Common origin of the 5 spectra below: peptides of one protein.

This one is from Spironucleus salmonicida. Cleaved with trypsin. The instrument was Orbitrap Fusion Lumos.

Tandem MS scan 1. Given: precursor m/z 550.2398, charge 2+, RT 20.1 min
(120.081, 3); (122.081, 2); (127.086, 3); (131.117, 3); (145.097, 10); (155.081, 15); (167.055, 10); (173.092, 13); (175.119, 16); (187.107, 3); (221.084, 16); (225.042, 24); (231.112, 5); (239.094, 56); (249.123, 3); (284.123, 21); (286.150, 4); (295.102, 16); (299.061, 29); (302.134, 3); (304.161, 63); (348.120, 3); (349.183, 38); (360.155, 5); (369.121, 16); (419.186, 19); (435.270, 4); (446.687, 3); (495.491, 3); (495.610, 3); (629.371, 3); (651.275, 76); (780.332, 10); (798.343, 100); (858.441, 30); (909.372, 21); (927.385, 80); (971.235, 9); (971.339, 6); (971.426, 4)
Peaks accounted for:
* 175.119 = y(1)
* 304.161 = y(2)
* 419.186 = y(3)
* 651.275 = y(5)
* 798.343 = y(6)
* 927.385 = y(7)
* 173.092 = b(2)
* 302.134 = b(3)
* 286.150 = y(2)-H2O
* 780.332 = y(6)-H2O
* 909.372 = y(7)-H2O
* 155.081 = b(2)-H2O
* 284.123 = b(3)-H2O
* 145.097 = a(2)
* 231.112 = internal FT-H2O
* 249.123 = internal FT
* 348.120 = internal TMD
* 120.081 = immonium F
Candidate sequences:
#1 ATEFTMDER, probability 99%

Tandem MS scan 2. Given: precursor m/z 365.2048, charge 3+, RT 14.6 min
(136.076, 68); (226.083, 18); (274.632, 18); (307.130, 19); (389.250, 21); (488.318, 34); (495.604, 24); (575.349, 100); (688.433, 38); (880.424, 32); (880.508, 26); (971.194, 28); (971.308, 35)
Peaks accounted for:
* 389.250 = y(3)
* 488.318 = y(4)
* 575.349 = y(5)
* 688.433 = y(6)
* 136.076 = immonium Y
Candidate sequences:
#1 YNQLSVNKK, probability 99%

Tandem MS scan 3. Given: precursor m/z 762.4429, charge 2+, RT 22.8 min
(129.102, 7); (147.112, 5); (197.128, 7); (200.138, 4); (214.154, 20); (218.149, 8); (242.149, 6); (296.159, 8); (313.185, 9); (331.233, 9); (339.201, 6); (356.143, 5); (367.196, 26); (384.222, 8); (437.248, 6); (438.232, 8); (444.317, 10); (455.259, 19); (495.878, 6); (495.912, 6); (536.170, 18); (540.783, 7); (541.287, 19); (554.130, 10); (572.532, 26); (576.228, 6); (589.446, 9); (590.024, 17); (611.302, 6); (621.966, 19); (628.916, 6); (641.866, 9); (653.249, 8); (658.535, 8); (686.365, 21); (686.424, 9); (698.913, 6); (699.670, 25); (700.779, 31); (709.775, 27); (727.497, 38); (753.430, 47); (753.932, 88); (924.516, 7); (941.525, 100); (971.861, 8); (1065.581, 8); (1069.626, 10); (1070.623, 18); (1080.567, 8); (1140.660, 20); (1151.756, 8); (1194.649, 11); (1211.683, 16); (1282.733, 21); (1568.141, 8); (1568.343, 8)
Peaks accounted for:
* 147.112 = y(1)
* 218.149 = y(2)
* 331.233 = y(3)
* 444.317 = y(4)
* 941.525 = y(9)
* 1069.626 = y(10)
* 1140.660 = y(11)
* 1211.683 = y(12)
* 1282.733 = y(13)
* 641.866 = y(13)++
* 242.149 = b(2)
* 313.185 = b(3)
* 384.222 = b(4)
* 455.259 = b(5)
* 1080.567 = b(11)
* 540.783 = b(11)++
* 129.102 = y(1)-H2O
* 200.138 = y(2)-H2O
* 296.159 = b(3)-NH3
* 367.196 = b(4)-NH3
* 437.248 = b(5)-H2O
* 438.232 = b(5)-NH3
* 214.154 = a(2)
* 753.430 = prec-H2O++
* 753.932 = prec-NH3++
* 356.143 = internal PEE
* 611.302 = internal PEEAAL
Candidate sequences:
#1 QLAAAKPEEAALLAK, probability 99%

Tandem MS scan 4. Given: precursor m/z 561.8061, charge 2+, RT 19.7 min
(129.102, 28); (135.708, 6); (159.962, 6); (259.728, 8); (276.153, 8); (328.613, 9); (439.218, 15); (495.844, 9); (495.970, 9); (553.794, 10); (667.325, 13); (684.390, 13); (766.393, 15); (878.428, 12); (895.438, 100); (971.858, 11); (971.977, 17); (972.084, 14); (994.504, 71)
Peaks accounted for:
* 276.153 = y(2)
* 439.218 = y(3)
* 667.325 = y(5)
* 766.393 = y(6)
* 895.438 = y(7)
* 994.504 = y(8)
* 684.390 = b(6)
* 129.102 = y(1)-H2O
Candidate sequences:
#1 KVEVLDYEK, probability 99%

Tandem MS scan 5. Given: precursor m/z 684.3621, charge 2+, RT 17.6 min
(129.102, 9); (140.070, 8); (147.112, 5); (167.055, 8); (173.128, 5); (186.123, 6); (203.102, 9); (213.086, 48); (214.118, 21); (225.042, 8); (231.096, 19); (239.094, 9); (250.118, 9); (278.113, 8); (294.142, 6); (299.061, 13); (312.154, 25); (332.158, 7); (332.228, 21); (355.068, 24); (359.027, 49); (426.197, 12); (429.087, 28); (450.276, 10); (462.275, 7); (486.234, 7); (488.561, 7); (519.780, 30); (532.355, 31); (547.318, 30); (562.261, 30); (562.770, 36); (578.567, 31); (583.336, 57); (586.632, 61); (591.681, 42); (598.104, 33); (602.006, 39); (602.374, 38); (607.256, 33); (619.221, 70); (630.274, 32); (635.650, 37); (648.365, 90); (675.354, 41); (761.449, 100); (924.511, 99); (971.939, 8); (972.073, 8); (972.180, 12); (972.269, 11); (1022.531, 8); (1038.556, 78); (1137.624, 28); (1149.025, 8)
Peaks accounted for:
* 147.112 = y(1)
* 332.228 = y(3)
* 547.318 = y(5)
* 648.365 = y(6)
* 761.449 = y(7)
* 924.511 = y(8)
* 1038.556 = y(9)
* 519.780 = y(9)++
* 1137.624 = y(10)
* 231.096 = b(2)
* 129.102 = y(1)-H2O
* 213.086 = b(2)-H2O
* 312.154 = b(3)-H2O
* 426.197 = b(4)-H2O
* 203.102 = a(2)
* 675.354 = prec-H2O++
* 186.123 = internal GK
* 214.118 = internal VN
* 250.118 = internal NY-CO
* 278.113 = internal NY
Candidate sequences:
#1 ETVNYLTSQGKK, probability 99%

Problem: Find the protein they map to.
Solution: Pyruvate-flavodoxin oxidoreductase 4 (SS50377_12070, K7R8N0).

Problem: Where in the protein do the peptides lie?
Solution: KVEVLDYEK (178-186), ETVNYLTSQGKK (281-292), ATEFTMDER (805-813), QLAAAKPEEAALLAK (1151-1165), YNQLSVNKK (1178-1186).

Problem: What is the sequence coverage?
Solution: covered=54; length=1186 residues; coverage=5%